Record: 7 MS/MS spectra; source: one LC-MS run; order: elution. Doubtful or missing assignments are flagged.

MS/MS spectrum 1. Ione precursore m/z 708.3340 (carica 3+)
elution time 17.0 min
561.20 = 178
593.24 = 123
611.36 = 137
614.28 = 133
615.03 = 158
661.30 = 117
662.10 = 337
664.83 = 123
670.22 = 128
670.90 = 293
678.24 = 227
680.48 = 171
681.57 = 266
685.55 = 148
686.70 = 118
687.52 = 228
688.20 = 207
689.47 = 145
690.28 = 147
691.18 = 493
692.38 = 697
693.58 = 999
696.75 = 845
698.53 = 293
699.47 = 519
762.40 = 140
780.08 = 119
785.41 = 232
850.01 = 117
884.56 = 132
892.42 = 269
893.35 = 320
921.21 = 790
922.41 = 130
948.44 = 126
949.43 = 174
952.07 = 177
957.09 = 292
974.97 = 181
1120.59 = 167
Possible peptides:
* (+57.02)-GPAGPQGPRGDKGETGEQGDR, 20%
* GPAGPQGPRGDK(+57.02)GETGEQGDR, 10%
* GPAGPQGPRGD(+57.02)KGETGEQGDR, 5%
Neutral mass: 2121.980 Da
Labelled peaks (first sequence):
593.24  b18+++
661.30  y6
681.57  b14++
762.40  y7
780.08  y15++
892.42  y17++
921.21  y18++
948.44  y9
974.97  b20++

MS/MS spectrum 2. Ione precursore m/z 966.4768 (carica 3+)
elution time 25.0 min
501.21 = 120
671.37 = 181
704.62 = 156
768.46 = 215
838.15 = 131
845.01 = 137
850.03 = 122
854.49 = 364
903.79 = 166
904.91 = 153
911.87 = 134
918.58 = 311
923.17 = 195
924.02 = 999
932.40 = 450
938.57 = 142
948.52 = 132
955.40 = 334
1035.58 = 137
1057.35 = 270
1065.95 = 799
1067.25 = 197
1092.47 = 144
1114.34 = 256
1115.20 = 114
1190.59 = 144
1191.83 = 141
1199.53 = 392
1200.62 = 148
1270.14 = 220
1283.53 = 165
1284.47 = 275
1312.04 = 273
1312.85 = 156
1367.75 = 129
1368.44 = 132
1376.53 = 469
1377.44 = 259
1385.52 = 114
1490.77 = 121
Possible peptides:
* EGGKGPRGETGPAGRP(+15.99)GEVGPP(+15.99)GPP(+15.99)GPAGEK, 35%
Neutral mass: 2896.409 Da
Labelled peaks:
501.21  y5
671.37  y7
704.62  b15++
768.46  y8
845.01  b18-H2O++
903.79  b19++
923.17  b20-H2O++
932.40  b20++
938.57  y10
1035.58  y11
1065.95  b23++
1092.47  y12
1114.34  b24++
1199.53  b26++
1283.53  b28++
1312.04  b29++
1376.53  b30++
1490.77  y16

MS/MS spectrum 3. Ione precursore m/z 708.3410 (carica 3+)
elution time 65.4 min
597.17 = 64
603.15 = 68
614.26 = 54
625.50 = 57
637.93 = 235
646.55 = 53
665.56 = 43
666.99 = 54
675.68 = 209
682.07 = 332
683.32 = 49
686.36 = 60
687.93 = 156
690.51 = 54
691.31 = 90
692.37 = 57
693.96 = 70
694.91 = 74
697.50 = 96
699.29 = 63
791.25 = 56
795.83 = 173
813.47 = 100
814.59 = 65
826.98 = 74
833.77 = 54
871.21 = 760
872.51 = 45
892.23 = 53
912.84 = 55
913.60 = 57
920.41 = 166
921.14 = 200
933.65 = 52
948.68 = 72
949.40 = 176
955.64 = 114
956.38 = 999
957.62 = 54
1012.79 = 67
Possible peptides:
* VLAVN(+0.98)QENERLMEEYER, 15%
* VLAVNQENERLMEEYER(+0.98), 10%
* VLAVNQEN(+0.98)ERLMEEYER, 5%
Neutral mass: 2122.001 Da
Labelled peaks (first sequence):
637.93  y15+++
675.68  y16+++ or y10-H2O++
691.31  b12-NH3++ or b12-H2O++
813.47  y12++
871.21  y13++
920.41  y14++
956.38  y15++

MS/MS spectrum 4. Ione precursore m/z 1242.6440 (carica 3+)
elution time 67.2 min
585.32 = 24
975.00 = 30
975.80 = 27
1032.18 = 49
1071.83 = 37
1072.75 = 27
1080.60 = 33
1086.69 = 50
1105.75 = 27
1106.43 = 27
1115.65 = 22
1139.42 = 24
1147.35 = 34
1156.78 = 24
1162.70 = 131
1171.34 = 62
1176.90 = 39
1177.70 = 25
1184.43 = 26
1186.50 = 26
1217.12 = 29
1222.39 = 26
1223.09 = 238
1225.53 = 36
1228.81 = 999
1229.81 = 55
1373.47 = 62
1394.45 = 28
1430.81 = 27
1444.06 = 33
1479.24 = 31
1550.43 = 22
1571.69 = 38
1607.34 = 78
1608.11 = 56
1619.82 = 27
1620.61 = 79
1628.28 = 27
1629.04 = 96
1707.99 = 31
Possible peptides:
* VVANSPANADYQER(+0.98)FNPSVLKDSALSTHKPIEVK, 25%
* VVANSPANADYQ(+0.98)ERFNPSVLKDSALSTHKPIEVK, 5%
Neutral mass: 3724.910 Da
Labelled peaks (first sequence):
585.32  y5
975.00  y18++
1032.18  y19++
1105.75  y20++
1184.43  y21++
1223.09  y11
1394.45  y24++
1628.28  y29++

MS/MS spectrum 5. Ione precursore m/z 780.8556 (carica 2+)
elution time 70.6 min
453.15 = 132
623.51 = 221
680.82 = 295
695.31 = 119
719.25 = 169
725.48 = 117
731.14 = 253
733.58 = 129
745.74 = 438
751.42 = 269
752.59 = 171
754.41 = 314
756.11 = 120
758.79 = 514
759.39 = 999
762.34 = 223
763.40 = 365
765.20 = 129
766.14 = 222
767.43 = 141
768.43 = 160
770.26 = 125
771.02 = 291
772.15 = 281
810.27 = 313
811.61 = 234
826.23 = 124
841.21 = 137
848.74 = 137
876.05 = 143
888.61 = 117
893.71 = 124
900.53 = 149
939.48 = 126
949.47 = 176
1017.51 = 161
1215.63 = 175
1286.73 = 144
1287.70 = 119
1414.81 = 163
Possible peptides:
* SIDDLEDELYAQK with a sodium ion in place of a proton (+21.982 Da); the site is not settled, 90%
Neutral mass: 1559.697 Da
Labelled peaks:
623.51  y10++
680.82  y11++
695.31  b6
751.42  y6
752.59  y6 isotope
810.27  b7
939.48  b8
1017.51  y8
1215.63  b10
1286.73  b11
1287.70  b11 isotope
1414.81  b12

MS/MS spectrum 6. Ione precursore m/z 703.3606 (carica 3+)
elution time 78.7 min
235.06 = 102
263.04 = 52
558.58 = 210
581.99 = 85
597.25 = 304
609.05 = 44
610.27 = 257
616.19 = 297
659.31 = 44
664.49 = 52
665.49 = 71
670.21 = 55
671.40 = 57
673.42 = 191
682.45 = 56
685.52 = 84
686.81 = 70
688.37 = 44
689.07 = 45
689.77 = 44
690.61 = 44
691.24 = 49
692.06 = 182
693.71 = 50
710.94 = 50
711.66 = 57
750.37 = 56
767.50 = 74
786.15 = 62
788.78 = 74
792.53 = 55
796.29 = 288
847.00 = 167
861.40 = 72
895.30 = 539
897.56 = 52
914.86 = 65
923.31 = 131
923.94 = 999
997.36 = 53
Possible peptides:
* N(+0.98)FGPTGIGFGGLTQQVEKKE, 25%
* NFGPTGIGFGGLTQQ(+0.98)VEKKE, 15%
* NFGPTGIGFGGLTQ(+0.98)QVEKKE, 10%
Neutral mass: 2107.060 Da
Labelled peaks (first sequence):
235.06  a2
263.04  b2
597.25  y17+++
609.05  y11++
616.19  y18+++
671.40  b7-NH3
673.42  y12-H2O++
682.45  y12++
688.37  b7
710.94  y13++
767.50  y14++
796.29  y15++
895.30  y17++
923.94  y18++
997.36  y19++

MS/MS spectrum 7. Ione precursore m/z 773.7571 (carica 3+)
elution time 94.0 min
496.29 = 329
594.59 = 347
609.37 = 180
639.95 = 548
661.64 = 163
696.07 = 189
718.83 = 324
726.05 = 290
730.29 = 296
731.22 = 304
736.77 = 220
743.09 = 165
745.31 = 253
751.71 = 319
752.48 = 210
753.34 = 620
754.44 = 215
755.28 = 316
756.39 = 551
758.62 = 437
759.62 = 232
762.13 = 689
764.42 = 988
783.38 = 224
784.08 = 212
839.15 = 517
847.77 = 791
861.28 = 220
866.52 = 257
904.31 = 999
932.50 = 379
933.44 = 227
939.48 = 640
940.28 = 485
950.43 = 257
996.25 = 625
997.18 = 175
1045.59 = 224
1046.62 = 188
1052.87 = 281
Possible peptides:
* QSILAIQN(+0.98)EVEKVIQSYSIR, 85%
* QSILAIQ(+0.98)NEVEKVIQSYSIR, 10%
Neutral mass: 2318.249 Da
Order not shown by the fragments: I6-Q7, V10-V13, Q15-R20
Labelled peaks (first sequence):
609.37  b6-NH3
661.64  y11++
726.05  y12++
731.22  y19+++
753.34  y6
783.38  y13++
784.08  b14++
847.77  y14++ or b15++
866.52  y7
904.31  y15++
939.48  y16++
996.25  y17++
1052.87  y18++

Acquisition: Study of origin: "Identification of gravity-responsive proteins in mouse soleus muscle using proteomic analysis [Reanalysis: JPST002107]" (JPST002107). The material is from Mus musculus. Sample details: strain: C57BL/6J; material: soleus muscle; treatment: hypergravity. Proteins were subjected to digestion with trypsin. Instrument for these spectra: LTQ Orbitrap Elite. Expect fragment mass errors of up to 0.5 m/z.